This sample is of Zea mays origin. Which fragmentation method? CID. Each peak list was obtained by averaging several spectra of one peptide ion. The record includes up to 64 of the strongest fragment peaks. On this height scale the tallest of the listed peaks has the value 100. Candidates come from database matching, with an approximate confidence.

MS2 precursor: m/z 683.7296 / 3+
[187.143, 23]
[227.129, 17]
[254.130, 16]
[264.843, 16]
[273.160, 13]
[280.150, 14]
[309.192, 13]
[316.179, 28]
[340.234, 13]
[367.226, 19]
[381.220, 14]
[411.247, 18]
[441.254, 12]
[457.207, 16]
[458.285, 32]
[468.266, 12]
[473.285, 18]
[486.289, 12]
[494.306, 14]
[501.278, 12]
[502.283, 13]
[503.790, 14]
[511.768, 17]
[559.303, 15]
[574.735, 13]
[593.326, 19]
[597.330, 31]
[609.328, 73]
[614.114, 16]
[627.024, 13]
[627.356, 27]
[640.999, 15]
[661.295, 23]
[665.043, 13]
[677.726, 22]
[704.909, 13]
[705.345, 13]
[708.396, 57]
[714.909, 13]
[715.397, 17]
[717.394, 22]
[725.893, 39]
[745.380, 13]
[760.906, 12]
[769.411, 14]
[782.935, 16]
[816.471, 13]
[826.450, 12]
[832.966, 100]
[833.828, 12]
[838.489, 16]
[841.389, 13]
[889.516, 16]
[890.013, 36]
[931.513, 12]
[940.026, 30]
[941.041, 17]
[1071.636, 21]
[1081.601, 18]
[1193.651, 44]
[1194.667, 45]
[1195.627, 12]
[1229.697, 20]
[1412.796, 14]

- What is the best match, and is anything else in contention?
  GLTLTLEKPGAFLVDLKPH
Reliability: 99%
Close rivals: none

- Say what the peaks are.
  int TLT	316.179
b4-H2O	367.226
y3	381.220
y7++	411.247
a5	458.285
b5-H2O	468.266
b5	486.289
y4	494.306
y9-NH3++	511.768
y11++	597.330
y5	609.328
y17+++	627.024
y17+++ isotope	627.356
p-H2O+++	677.726
y6	708.396
y13-NH3++	717.394
y13++	725.893
b15-H2O++	769.411
b16-NH3++	826.450
y15++	832.966
b8-H2O	838.489
y16++	889.516
b17-H2O++	890.013
y17-NH3++	931.513
y17++	940.026
b11	1081.601
y11	1193.651
y11 isotope	1194.667